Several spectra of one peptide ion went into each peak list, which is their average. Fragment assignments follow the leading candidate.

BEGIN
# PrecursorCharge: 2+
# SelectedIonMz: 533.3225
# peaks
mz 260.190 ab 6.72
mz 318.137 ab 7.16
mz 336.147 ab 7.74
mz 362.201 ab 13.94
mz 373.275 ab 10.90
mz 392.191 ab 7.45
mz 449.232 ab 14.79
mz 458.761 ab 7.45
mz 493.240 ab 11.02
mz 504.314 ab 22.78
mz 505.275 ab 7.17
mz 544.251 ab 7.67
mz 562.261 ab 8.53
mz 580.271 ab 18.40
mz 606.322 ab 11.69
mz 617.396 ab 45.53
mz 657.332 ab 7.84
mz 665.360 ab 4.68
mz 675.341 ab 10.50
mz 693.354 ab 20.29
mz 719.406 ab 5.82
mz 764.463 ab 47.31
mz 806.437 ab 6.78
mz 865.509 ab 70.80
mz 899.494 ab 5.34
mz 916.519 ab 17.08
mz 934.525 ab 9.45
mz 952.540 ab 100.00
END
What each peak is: 260.190 is y2 +IK, 373.275 is y3 +L, 504.314 is y4 +M, 617.396 is y5 +L, 764.463 is y6 +F, 865.509 is y7 +T, 952.540 is y8 +S, 449.232 is b4, 693.354 is b6 +LM, 806.437 is b7 +L, 934.525 is y8-H2O, 675.341 is b6-H2O, 665.360 is a6, 318.137 is internal-STF-H2O, 336.147 is internal-STF, 362.201 is internal-TFL, 392.191 is internal-FLM, 493.240 is internal-TFLM, 505.275 is internal-FLML
Suggested sequence: ISTFLMLIK
Reliability: 0.99
Other possibilities: none
Modified residues: none
Elemental formula: C51H88N10O12S
Calculated monoisotopic mass: 1064.6304 Da

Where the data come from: Organism: Zea mays. Note that fragmentation was by CID.